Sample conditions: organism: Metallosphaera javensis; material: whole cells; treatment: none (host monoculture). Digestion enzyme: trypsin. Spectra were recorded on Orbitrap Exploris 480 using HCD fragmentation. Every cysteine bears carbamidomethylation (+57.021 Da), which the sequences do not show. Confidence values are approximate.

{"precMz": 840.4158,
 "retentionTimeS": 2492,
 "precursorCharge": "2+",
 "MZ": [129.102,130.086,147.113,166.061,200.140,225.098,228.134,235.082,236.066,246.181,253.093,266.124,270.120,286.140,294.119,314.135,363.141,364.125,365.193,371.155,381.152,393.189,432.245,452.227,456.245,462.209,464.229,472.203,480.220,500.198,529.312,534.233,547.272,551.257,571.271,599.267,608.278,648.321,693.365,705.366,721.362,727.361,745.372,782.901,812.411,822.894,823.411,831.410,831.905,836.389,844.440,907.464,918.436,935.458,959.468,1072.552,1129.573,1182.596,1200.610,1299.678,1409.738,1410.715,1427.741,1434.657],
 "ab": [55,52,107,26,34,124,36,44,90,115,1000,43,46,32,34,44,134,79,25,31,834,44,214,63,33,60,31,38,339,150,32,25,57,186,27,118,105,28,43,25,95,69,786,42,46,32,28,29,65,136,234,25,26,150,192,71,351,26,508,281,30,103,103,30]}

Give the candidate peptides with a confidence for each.
DHQVAGIDVPTDGEVK, probability 0.99

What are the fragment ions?
y1-H2O 129.102
y1-NH3 130.086
y1 147.113
int. QV-CO 200.140
a2 225.098
int. QV 228.134
b2-H2O 235.082
y2 246.181
b2 253.093
int. HQ 266.124
int. GID 286.140
int. PTD 314.135
b3-H2O 363.141
b3-NH3 364.125
int. HQV 365.193
int. PTDG 371.155
b3 381.152
y4 432.245
a4 452.227
b4-H2O 462.209
b4 480.220
int. PTDGE 500.198
b5-NH3 534.233
y5 547.272
b5 551.257
int. PTDGEV 599.267
b6 608.278
y6 648.321
a7 693.365
y14-H2O++ 705.366
b7 721.362
y7-H2O 727.361
y7 745.372
y15++ 782.901
precursor-H2O++ 831.410
precursor-NH3++ 831.905
b8 836.389
y8 844.440
a9 907.464
b9-NH3 918.436
b9 935.458
y9 959.468
y10 1072.552
y11 1129.573
y12-H2O 1182.596
y12 1200.610
y13 1299.678
y14-H2O 1409.738
y14-NH3 1410.715
y14 1427.741
b14 1434.657

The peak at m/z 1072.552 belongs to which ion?
The ion observed at m/z 1072.552 is y10. It represents the last 10 residues (IDVPTDGEVK), charge 1+.

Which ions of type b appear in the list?
b2, b3, b4, b5, b6, b7, b8, b9 and b14.

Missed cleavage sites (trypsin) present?
No site was missed.